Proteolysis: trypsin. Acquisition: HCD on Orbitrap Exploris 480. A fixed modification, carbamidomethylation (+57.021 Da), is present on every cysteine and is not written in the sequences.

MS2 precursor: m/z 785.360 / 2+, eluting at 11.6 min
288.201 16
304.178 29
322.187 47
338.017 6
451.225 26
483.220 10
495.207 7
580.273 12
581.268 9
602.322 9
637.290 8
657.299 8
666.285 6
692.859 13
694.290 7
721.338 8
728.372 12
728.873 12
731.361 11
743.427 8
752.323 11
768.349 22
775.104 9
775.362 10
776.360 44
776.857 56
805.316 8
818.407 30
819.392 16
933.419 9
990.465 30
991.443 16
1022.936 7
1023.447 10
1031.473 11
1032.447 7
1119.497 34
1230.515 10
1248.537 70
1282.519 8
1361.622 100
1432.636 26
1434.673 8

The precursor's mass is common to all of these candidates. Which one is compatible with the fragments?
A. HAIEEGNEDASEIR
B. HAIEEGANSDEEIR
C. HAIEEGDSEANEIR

C, namely HAIEEGDSEANEIR. Matching b and y ions: 13 for A, 12 for B and 16 for C.

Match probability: 0.99
Annotated peaks: 1361.622 y_12, 1248.537 y_11, 776.857 precursor-17^2+, 322.187 b_3, 776.360 precursor-18^2+, 1119.497 y_10, 818.407 y_7, 990.465 y_9, 304.178 b_3-18, 1432.636 y_13, 451.225 b_4, 288.201 y_2, 580.273 b_5, 731.361 y_6, 752.323 b_7, 1230.515 y_11-18, 933.419 y_8, 602.322 y_5, 637.290 b_6, 1282.519 b_12